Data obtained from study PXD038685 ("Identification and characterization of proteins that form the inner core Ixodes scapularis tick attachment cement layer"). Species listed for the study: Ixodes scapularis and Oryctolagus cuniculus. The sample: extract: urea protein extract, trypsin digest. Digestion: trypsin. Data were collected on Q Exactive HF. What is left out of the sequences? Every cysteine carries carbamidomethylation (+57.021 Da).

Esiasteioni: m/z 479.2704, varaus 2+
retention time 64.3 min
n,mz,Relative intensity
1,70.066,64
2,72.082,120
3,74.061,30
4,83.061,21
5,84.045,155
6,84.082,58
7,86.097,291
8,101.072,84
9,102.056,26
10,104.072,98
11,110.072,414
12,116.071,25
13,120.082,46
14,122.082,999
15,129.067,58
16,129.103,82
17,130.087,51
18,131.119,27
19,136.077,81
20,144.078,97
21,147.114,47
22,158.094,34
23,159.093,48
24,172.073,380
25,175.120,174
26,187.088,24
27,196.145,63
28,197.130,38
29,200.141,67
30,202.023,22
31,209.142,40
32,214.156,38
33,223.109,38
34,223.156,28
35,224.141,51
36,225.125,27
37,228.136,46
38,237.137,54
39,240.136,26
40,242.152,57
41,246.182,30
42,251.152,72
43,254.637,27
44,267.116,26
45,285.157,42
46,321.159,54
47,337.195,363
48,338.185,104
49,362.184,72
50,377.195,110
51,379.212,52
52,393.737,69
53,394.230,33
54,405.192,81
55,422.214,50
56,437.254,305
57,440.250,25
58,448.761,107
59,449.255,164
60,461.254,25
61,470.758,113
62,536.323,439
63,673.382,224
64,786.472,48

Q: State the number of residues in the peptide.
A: Residues: 7.

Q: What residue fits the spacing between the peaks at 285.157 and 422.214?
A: The gap equals 137.057 and corresponds to histidine (H), which has a residue mass of 137.059.

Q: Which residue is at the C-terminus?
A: That is arginine (R).

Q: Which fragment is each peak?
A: 72.082 V immonium, 84.045 Q-NH3 immonium, 86.097 L/I immonium, 101.072 Q immonium, 110.072 H immonium, 136.077 Y immonium, 144.078 a1, 158.094 y1-NH3, 172.073 b1, 175.120 y1, 209.142 internal HV-CO, 223.156 internal LH-CO, 237.137 internal HV, 251.152 internal LH, 285.157 b2, 321.159 y2-NH3, 337.195 y5^2, 338.185 y2, 393.737 y6^2, 405.192 b3-NH3, 422.214 b3, 437.254 y3, 470.758 parent-NH3^2, 536.323 y4, 673.382 y5, 786.472 y6

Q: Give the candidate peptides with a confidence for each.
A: (+43.01)-QLHVVYR
Estimated confidence: 90%
Other candidates: n/a

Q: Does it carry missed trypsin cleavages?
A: Zero.

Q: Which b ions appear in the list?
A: b1, b2 and b3.

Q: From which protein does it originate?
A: Putative lysosomal acid phosphatase (A0A4D5S8C1, Ixodes scapularis), residues 97 to 103; number of other genes with the same peptide: 1.